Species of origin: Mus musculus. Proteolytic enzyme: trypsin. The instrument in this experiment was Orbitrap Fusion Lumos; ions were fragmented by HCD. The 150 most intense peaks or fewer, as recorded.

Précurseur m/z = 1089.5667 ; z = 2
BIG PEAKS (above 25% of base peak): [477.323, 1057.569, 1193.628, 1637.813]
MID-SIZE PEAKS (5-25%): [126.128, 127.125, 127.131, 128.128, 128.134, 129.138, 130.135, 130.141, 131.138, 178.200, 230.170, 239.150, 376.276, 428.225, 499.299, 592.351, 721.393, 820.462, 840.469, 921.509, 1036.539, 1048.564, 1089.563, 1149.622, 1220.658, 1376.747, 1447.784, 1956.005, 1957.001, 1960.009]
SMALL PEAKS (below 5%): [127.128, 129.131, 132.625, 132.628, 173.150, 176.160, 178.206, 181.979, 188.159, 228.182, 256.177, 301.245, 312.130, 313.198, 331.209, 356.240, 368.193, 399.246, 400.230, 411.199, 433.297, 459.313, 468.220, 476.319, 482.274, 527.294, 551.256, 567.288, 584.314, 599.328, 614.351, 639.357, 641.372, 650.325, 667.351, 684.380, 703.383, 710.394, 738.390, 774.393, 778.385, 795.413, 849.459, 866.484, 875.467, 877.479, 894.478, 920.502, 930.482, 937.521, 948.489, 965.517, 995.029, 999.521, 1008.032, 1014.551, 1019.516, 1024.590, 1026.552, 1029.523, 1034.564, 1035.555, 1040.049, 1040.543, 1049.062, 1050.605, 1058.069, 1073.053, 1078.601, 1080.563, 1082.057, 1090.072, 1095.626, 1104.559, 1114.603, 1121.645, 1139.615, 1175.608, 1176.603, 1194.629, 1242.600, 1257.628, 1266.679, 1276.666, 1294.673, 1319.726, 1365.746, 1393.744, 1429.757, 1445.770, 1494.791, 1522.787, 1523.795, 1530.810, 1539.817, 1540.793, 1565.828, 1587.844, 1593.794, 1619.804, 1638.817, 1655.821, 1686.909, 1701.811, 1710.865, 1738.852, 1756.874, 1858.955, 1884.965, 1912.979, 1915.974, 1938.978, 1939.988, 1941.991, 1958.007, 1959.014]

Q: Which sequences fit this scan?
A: VRGDVGM[+15.9949]AGVAIDTVEDTK[+229.1629] - 0.99

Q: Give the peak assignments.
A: reporter = 126.13 | reporter = 127.13 | reporter = 127.13 | reporter = 127.13 | reporter = 128.13 | reporter = 128.13 | reporter = 129.13 | reporter = 129.14 | reporter = 130.14 | reporter = 130.14 | reporter = 131.14 | a2+ = 228.18 | whole tag = 230.17 | b2-NH3+ = 239.15 | b2+ = 256.18 | b3+ = 313.20 | y1+ = 376.28 | a4+ = 400.23 | b4-NH3+ = 411.20 | b4+ = 428.23 | y2-H2O+ = 459.31 | y2+ = 477.32 | a5+ = 499.30 | b5+ = 527.29 | b6-NH3+ = 567.29 | b6+ = 584.31 | y3+ = 592.35 | b7-CH4SO+ = 667.35 | y4-H2O+ = 703.38 | y4+ = 721.39 | b8-CH4SO+ = 738.39 | b9-CH4SO+ = 795.41 | y5+ = 820.46 | b10-CH4SO+ = 894.48 | y6+ = 921.51 | b11-CH4SO+ = 965.52 | y7-NH3+ = 1019.52 | b11+ = 1029.52 | y7+ = 1036.54 | prec-CH4SO++ = 1057.57 | prec-CH4SO++ iso1 = 1058.07 | b12-CH4SO+ = 1078.60 | prec-H2O++ = 1080.56 | prec++ = 1089.56 | prec++ iso1 = 1090.07 | y8+ = 1149.62 | b13-CH4SO+ = 1193.63 | b13-CH4SO+ iso1 = 1194.63 | y9+ = 1220.66 | b13+ = 1257.63 | b14-CH4SO+ = 1294.67 | y10+ = 1319.73 | y11+ = 1376.75 | b15-CH4SO+ = 1393.74 | y12+ = 1447.78 | b16-CH4SO+ = 1522.79 | b16-CH4SO+ iso1 = 1523.80 | y14-CH4SO+ = 1587.84 | b17-CH4SO+ = 1637.81 | b17-CH4SO+ iso1 = 1638.82 | y15-CH4SO+ = 1686.91 | b17+ = 1701.81 | b18-CH4SO+ = 1738.85 | y17-CH4SO+ = 1858.96

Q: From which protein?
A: Methylmalonyl-CoA mutase, mitochondrial (Mmut, P16332), residues 151 to 169.

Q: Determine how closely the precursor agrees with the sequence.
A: Calculated m/z 1089.5673 implies an error of -0.6 ppm.

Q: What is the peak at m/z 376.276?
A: The ion at m/z 376.276 is y1+, corresponding to the last residue (K), charge 1+.

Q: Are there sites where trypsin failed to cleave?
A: 1 found, after R2.